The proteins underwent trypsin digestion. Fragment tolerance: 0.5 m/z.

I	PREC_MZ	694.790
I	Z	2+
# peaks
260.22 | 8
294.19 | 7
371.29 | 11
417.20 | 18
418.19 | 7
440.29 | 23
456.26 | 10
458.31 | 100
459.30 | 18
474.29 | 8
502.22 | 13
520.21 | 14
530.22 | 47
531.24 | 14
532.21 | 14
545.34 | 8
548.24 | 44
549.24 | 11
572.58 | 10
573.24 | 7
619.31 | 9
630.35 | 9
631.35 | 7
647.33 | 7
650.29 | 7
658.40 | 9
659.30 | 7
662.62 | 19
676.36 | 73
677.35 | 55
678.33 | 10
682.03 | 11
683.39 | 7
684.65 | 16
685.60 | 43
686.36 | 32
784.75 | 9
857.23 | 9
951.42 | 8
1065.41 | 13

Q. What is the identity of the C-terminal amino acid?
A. That is lysine (K).

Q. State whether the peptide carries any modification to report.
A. Reportable modification: yes; carbamidomethylation on C1, oxidation on M5 and carbamidomethylation on C8.

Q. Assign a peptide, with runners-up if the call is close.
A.
1) C(cam)YNNM(ox)AAC(cam)QLK | confident

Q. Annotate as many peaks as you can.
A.
y2: 260.22
y3-NH3: 371.29
y4-H2O: 530.22
y4: 548.24
y4 isotope: 549.24
y5: 619.31
b5-NH3: 682.03
p-H2O++: 685.60
y8: 951.42
y9: 1065.41

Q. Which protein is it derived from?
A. peptidylprolyl isomerase (A0A8W8I0U9), residues 365 to 375; it is shared, with other genes numbering 4.

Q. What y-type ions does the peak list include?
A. y2, y4, y5, y8 and y9.

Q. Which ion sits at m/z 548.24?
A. The ion at m/z 548.24 is y4, corresponding to the last 4 residues (CQLK), charge 1+.